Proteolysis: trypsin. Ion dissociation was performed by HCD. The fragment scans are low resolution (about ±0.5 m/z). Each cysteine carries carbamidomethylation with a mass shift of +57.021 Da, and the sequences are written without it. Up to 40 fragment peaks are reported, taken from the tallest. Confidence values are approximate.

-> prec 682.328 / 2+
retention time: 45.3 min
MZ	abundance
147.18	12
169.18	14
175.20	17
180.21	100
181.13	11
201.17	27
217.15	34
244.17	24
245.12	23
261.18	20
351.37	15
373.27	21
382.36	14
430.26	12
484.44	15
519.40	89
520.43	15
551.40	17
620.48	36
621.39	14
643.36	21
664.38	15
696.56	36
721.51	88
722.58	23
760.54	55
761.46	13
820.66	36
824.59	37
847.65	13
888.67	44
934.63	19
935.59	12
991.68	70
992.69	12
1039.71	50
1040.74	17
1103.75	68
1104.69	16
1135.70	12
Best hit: DEQGNVTTPAGFK (0.99)
Calculated mass: 1362.6416 Da
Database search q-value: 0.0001
Protein: 3-methylmercaptopropionyl-CoA dehydrogenase (DR_2361, Q9RRX1)
Organism: Deinococcus radiodurans
Matched peaks: 147.18 = y1+; 351.37 = y3+; 519.40 = y5+; 620.48 = y6+; 721.51 = y7+; 820.66 = y8+; 934.63 = y9+; 991.68 = y10+; 373.27 = b3+; 430.26 = b4+; 643.36 = b6+; 551.40 = y11-H2O++; 217.15 = a2+; 520.43 = y5+ iso1; 621.39 = y6+ iso1; 722.58 = y7+ iso1; 935.59 = y9+ iso1; 992.69 = y10+ iso1